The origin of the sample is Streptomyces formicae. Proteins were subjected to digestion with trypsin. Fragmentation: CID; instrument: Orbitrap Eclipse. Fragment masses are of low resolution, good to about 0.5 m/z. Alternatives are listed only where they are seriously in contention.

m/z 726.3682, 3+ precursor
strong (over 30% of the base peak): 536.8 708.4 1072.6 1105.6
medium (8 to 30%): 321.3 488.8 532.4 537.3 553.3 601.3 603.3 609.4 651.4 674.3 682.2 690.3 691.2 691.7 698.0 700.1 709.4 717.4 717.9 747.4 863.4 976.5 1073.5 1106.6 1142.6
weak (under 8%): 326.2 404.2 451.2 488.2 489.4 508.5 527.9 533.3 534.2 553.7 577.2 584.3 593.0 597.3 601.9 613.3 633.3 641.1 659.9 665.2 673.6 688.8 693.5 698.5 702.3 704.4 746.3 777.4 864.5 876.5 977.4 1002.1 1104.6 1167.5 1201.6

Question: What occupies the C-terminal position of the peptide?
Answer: Arginine (R)

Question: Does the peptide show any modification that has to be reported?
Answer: Affirmative: a TMTpro tag on the N-terminus.

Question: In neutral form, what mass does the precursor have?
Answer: The m/z less the proton mass (1.00728), all multiplied by 3, is 2176.083 Da.

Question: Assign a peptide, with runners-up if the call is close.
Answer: [TMTpro]-VQDSELEPVEGSADELR, very high

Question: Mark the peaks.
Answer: 603.3 is y5, 690.3 is y6, 747.4 is y7, 876.5 is y8, 488.2 is y9^2, 1072.6 is y10, 536.8 is y10^2, 1201.6 is y11, 601.3 is y11^2, 404.2 is b1, 532.4 is b2, 863.4 is b5, 976.5 is b6, 1105.6 is b7, 553.3 is b7^2, 651.4 is b9^2, 1002.1 is b16^2, 717.4 is b4-NH3, 533.3 is b2 iso1, 691.2 is y6 iso1, 864.5 is b5 iso1, 977.4 is b6 iso1, 1073.5 is y10 iso1, 1106.6 is b7 iso1

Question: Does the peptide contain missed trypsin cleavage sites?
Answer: No site was missed.

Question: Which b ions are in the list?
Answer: b1, b2, b5, b6, b7, b9 and b16.

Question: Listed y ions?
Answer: y5, y6, y7, y8, y9, y10 and y11.